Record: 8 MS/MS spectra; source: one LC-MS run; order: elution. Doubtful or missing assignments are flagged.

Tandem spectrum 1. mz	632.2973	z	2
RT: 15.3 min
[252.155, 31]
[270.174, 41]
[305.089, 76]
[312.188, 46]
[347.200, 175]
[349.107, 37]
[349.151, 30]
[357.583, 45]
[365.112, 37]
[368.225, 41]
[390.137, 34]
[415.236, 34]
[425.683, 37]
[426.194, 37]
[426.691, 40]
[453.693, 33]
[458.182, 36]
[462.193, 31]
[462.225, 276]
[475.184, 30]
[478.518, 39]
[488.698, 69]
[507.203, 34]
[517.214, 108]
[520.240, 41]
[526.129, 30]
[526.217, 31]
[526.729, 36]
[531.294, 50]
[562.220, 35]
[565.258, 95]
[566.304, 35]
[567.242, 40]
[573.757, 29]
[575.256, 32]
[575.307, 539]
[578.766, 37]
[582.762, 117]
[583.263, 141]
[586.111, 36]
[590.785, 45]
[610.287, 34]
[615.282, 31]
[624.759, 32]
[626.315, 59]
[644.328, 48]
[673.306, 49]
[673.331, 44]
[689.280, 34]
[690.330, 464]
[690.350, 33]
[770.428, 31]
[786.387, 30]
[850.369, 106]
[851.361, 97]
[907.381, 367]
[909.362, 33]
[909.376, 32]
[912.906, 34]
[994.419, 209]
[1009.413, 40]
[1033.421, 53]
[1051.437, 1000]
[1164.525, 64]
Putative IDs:
#1 VIGSGC[Carbamidomethyl]N[Deamidated]LDTAR - 0.99
Interpreted peaks: y10 at 1051.44 | y5 at 575.31 | y6 at 690.33 | y8 at 907.38 | y4 at 462.23 | y9 at 994.42 | y3 at 347.20 | y11²⁺ M+1 at 583.26 | y11²⁺ at 582.76 | y10-H2O²⁺ at 517.21 | y7 at 850.37 | int. SGC[Carbamidomethyl] at 305.09 | y9-H2O²⁺ at 488.70 | y11 at 1164.53 | y10-H2O at 1033.42 | y6-NH3 at 673.31 | b3 at 270.17 | y7²⁺ at 425.68 | b7 at 689.28 | y10²⁺ at 526.22 | y11-H2O²⁺ at 573.76

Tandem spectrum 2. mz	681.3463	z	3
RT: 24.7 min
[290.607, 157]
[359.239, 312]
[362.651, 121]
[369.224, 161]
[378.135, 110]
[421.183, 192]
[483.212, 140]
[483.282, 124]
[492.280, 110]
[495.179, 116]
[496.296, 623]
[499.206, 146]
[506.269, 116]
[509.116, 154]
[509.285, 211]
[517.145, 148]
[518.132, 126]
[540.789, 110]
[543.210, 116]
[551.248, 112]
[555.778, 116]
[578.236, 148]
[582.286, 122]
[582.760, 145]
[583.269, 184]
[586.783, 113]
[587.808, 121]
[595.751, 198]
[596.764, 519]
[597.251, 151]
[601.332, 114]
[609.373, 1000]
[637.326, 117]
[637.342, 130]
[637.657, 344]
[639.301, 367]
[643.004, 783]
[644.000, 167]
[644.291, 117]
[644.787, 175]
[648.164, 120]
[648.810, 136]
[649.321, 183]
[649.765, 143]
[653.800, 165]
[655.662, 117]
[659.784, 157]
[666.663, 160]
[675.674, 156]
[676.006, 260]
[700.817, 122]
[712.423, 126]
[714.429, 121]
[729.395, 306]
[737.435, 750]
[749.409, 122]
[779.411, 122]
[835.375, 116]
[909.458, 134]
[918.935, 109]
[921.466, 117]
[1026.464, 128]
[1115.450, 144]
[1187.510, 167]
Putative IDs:
#1 N[Deamidated]PDKEHLENNLQIHLAR - 0.80
Interpreted peaks: y5 at 609.37 | y16³⁺ at 643.00 | y6 at 737.44 | y4 at 496.30 | b10²⁺ at 596.76 | y3 at 359.24 | y12²⁺ at 729.40 | p-NH3³⁺ M+1 at 676.01 | b11-NH3²⁺ at 644.79 | y6²⁺ at 369.22 | p-NH3³⁺ at 675.67 | b11-H2O²⁺ at 644.29 | b7 at 835.38

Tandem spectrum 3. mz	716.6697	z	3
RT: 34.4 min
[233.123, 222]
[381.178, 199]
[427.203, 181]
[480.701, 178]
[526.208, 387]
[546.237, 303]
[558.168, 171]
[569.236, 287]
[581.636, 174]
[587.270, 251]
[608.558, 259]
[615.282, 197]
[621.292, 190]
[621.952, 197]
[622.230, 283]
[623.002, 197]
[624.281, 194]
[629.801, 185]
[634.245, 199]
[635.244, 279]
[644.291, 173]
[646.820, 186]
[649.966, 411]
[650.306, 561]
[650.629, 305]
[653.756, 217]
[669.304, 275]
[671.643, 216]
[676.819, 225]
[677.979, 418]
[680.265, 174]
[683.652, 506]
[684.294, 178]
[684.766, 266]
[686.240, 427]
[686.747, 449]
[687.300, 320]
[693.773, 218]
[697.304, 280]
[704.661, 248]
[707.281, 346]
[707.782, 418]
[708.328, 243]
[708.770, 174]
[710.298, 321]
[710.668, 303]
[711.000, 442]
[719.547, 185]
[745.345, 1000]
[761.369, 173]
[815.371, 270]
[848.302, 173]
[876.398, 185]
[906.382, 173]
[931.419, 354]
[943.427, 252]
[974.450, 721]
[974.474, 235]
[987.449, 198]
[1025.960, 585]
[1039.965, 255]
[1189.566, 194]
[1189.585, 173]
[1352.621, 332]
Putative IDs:
#1 VTSEELHYFVQN[Ammonia-loss]HFTSAR - 0.30
Interpreted peaks: y12²⁺ at 745.35 | y16²⁺ at 974.45 | y16³⁺ M+1 at 650.31 | y17³⁺ at 683.65 | p-NH3³⁺ at 711.00 | y16³⁺ at 649.97 | y11 at 1352.62 | b5 at 546.24 | p-H2O³⁺ at 710.67 | y7 at 815.37 | y8 at 943.43 | y11²⁺ at 676.82 | b17²⁺ at 987.45 | y10 at 1189.57

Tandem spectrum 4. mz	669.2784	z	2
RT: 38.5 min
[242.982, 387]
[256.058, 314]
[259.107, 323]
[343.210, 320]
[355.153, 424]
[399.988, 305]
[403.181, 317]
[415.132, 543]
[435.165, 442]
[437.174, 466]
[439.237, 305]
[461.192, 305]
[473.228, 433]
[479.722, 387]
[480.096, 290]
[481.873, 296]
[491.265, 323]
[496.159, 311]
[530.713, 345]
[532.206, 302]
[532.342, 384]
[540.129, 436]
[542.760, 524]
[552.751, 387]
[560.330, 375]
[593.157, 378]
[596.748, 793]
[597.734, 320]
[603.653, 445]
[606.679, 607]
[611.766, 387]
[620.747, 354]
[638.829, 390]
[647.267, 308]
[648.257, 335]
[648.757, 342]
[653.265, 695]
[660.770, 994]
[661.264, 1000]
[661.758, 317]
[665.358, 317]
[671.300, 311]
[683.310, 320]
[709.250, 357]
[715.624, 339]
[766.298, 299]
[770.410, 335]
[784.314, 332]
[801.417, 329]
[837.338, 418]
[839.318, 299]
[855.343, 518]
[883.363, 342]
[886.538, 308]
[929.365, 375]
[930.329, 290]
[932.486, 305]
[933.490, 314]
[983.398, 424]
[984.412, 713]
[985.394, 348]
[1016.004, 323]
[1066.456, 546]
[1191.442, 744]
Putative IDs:
#1 DGVT[Dehydrated]QAMDEFDK - 0.60
#2 D[Dehydrated]GVTQAMDEFDK - 0.25
The fragments leave the site open.
Interpreted peaks, assuming the first: p-NH3²⁺ at 660.77 | b11 at 1191.44 | y5 at 653.27 | y9 at 1066.46 | y7 at 855.34 | b4 at 355.15 | y8 at 983.40 | y7-H2O at 837.34 | y11²⁺ at 611.77 | b9 at 929.37 | y6 at 784.31 | y6-H2O at 766.30

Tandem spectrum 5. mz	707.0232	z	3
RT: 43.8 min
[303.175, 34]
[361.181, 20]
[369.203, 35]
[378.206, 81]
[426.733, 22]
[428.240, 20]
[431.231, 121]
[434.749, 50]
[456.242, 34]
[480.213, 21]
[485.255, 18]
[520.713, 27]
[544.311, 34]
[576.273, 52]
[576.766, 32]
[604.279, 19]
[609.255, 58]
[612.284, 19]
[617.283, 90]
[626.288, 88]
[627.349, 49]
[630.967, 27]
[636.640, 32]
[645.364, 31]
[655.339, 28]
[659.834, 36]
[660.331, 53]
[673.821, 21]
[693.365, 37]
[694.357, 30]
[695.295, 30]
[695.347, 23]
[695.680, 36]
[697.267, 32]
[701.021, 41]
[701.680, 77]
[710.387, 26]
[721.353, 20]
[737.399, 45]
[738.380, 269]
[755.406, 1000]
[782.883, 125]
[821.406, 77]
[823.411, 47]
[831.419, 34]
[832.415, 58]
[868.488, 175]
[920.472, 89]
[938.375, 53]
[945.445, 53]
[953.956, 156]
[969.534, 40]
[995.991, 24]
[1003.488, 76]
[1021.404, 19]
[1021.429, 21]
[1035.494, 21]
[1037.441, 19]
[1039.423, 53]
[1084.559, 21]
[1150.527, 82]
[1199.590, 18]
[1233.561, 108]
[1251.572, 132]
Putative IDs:
#1 LVNEVHEVDDTIQT[Dehydrated]LQQR - 0.90
Interpreted peaks: y6 at 755.41 | y6-NH3 at 738.38 | y7 at 868.49 | y16²⁺ at 953.96 | b11 at 1251.57 | y13²⁺ at 782.88 | y3 at 431.23 | b11-H2O at 1233.56 | b11-H2O²⁺ at 617.28 | b8 at 920.47 | b11²⁺ at 626.29 | b10 at 1150.53 | y6²⁺ at 378.21 | b7 at 821.41 | y17²⁺ at 1003.49 | y14²⁺ at 832.42 | y16-NH3²⁺ at 945.45 | y7²⁺ at 434.75 | y5 at 627.35 | y14-H2O²⁺ at 823.41 | y6-H2O at 737.40 | p-H2O³⁺ at 701.02 | y8 at 969.53 | y6-H2O²⁺ at 369.20 | y2 at 303.18 | y4 at 544.31 | b4 at 456.24 | int. NEVH at 480.21 | y9 at 1084.56 | b12-H2O²⁺ at 673.82 | b9 at 1035.49 | y10 at 1199.59

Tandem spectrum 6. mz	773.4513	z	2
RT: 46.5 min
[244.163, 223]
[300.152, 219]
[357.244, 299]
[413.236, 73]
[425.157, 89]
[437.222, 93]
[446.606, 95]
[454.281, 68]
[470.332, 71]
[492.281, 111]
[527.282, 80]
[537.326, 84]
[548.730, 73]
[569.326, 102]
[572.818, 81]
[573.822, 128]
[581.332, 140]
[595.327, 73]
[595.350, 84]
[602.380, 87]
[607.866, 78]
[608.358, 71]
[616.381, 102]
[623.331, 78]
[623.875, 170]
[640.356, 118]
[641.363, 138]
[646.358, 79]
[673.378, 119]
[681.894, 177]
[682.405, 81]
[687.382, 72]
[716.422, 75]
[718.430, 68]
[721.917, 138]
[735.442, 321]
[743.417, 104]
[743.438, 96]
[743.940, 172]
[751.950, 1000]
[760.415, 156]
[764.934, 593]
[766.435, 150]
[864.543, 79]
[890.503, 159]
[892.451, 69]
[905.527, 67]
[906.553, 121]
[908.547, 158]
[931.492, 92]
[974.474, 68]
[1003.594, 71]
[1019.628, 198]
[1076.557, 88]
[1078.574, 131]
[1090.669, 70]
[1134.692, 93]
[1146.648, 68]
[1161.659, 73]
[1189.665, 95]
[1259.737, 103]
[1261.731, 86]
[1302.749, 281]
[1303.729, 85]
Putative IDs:
#1 ALDLNLK[Carbamyl]HQILPK - 0.90
Interpreted peaks: p-NH3²⁺ at 764.93 | y6 at 735.44 | y3 at 357.24 | b11 at 1302.75 | y2 at 244.16 | b3 at 300.15 | y8 at 1019.63 | y10²⁺ at 623.88 | y7 at 906.55 | b6 at 640.36 | b10 at 1189.67 | int. K[Carbamyl]HQ at 437.22 | b8-NH3 at 931.49 | b9 at 1076.56 | b5 at 527.28 | b6-NH3 at 623.33 | a10 at 1161.66 | b4 at 413.24 | b10²⁺ at 595.33 | y4 at 470.33 | y6-NH3 at 718.43

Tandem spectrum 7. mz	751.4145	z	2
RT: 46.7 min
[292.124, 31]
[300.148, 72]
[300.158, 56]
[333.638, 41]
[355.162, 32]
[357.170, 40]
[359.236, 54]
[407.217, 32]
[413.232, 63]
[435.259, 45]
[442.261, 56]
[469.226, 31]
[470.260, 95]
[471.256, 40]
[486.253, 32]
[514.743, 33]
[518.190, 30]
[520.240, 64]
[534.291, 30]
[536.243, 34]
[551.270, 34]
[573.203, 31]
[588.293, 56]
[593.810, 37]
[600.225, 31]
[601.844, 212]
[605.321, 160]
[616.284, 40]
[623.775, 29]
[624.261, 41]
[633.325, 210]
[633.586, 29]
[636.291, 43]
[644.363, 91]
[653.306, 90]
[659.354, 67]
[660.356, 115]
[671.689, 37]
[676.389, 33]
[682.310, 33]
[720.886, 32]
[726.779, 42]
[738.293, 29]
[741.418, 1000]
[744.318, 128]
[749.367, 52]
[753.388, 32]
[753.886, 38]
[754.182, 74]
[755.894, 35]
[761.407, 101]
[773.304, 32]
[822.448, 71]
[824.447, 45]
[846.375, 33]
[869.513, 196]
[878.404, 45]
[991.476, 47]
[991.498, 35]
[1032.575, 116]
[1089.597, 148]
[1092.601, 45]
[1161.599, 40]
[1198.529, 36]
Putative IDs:
#1 ALDLGYKPGVEAIR - 0.99
Interpreted peaks: y7 at 741.42 | y11²⁺ at 601.84 | b6 at 633.33 | y8 at 869.51 | a6 at 605.32 | y10 at 1089.60 | y9 at 1032.58 | b7 at 761.41 | b5 at 470.26 | y6 at 644.36 | y12²⁺ at 659.35 | b4 at 413.23 | a5 at 442.26 | b3 at 300.16 | y3 at 359.24 | y8²⁺ at 435.26 | y4-NH3 at 471.26

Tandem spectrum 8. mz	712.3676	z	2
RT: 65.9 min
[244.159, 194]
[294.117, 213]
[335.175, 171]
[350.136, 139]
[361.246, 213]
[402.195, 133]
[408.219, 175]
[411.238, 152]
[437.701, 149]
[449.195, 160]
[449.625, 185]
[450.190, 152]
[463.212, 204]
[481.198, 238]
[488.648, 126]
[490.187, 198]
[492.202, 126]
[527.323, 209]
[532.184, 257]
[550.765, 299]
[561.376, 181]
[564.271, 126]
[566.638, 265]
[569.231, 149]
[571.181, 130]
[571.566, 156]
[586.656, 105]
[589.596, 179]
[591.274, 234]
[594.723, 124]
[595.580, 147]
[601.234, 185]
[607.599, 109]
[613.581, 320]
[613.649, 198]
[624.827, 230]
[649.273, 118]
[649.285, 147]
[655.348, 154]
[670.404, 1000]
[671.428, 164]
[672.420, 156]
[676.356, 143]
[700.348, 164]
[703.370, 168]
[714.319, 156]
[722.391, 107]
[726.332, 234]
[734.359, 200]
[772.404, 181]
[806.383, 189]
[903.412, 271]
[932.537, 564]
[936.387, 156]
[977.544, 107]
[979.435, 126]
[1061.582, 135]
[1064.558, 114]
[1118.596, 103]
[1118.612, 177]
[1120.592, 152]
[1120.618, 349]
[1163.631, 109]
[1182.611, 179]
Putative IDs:
#1 SAFGEYVAEILPK - 0.80
Interpreted peaks: y6 at 670.40 | y8 at 932.54 | y11-NH3²⁺ at 624.83 | y2 at 244.16 | y10 at 1118.61 | p-H2O²⁺ at 703.37 | b9-H2O at 936.39 | y9 at 1061.58 | b5 at 492.20

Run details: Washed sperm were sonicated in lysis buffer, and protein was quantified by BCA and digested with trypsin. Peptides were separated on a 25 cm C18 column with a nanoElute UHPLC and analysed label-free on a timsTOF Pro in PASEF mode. Sample details: organism: Macaca fascicularis; material: sperm. The protease here was trypsin. Instrument used: timsTOF Pro.